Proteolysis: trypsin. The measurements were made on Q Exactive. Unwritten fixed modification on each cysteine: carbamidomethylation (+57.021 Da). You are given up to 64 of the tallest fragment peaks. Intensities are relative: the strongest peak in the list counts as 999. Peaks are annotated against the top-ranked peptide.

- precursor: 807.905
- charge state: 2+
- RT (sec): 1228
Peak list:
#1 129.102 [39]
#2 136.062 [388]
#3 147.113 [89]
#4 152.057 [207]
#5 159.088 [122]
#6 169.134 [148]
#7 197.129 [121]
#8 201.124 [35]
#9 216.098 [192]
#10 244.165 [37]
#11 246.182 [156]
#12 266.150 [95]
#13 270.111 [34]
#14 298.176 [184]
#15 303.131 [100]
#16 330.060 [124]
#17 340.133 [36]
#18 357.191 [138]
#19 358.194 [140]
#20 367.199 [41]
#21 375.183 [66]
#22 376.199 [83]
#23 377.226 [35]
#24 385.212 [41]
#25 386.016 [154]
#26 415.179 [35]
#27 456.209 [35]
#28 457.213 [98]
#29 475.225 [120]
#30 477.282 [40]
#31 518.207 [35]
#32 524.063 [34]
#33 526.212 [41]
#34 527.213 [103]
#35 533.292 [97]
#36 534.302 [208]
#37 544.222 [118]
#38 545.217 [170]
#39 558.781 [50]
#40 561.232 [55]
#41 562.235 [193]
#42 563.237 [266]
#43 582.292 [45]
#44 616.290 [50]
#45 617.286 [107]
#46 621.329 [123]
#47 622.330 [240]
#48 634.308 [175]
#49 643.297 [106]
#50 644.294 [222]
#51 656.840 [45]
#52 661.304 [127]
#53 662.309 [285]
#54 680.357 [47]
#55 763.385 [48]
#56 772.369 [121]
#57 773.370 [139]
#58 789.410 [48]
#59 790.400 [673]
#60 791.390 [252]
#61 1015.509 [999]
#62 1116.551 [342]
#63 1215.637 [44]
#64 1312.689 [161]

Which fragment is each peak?
  147.113 y1 +K
  244.165 y2 +P
  1015.509 y9
  1116.551 y10 +T
  558.781 y10++
  1215.637 y11 +V
  1312.689 y12 +P
  656.840 y12++
  216.098 b2 +TN
  303.131 b3 +S
  129.102 y1-H2O
  582.292 b6-H2O
  298.176 int(PVT)
  385.212 int(SPVT)
  644.294 int(PSTETQ)

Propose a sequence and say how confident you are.
TNSPVTPSTETQQPK
Reliability: very strong

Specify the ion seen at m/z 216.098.
The peak at m/z 216.098 comes from b2, that is, the first 2 residues (TN), charge 1+.

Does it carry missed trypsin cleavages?
None present.

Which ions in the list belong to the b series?
b2 and b3.